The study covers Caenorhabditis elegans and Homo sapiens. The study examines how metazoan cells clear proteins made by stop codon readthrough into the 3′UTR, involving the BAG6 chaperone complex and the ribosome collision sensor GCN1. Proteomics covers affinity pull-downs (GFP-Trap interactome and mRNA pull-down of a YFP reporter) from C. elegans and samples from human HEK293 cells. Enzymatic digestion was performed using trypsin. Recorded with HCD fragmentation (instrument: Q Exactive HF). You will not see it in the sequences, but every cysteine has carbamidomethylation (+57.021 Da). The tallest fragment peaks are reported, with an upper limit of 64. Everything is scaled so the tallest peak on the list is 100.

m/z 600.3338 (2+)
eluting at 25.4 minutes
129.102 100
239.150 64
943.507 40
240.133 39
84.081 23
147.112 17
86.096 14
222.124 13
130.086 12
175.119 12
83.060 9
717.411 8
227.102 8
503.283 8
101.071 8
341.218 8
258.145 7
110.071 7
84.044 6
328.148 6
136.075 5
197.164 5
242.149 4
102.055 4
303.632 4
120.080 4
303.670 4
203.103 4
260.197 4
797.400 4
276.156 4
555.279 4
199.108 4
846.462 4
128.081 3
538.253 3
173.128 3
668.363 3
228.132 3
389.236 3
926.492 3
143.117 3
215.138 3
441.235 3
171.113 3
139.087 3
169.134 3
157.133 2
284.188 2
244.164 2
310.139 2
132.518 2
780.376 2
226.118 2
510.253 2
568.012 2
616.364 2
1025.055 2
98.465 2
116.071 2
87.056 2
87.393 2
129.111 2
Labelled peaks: 84.044: imm. E-H2O | 84.081: imm. K-NH3 | 86.096: imm. L/I | 87.056: imm. N | 101.071: a_1 | 102.055: imm. E | 129.102: y_1-H2O | 130.086: y_1-NH3 | 147.112: y_1 | 199.108: internal PE-CO | 215.138: internal TL | 227.102: internal PE | 228.132: internal LN | 239.150: b_2-H2O | 240.133: b_2-NH3 | 258.145: y_2-H2O | 276.156: y_2 | 310.139: internal PET-H2O | 328.148: internal PET | 341.218: internal LNL | 389.236: y_3 | 441.235: internal PETL | 503.283: y_4 | 555.279: internal PETLN | 616.364: y_5 | 668.363: internal PETLNL | 717.411: y_6 | 846.462: y_7 | 926.492: y_8-NH3 | 943.507: y_8
Peptide candidates:
1) QKPETLNLEK | very strong, 99%
Formula: C52H90N14O18
Precursor mass error: -2.3 ppm
Explained intensity: 77%
Bonds covered: 8 of 9
Protein match: Spindle and centriole-associated protein 1 (SPICE1, Q8N0Z3)
Neutral mass: 1198.653 Da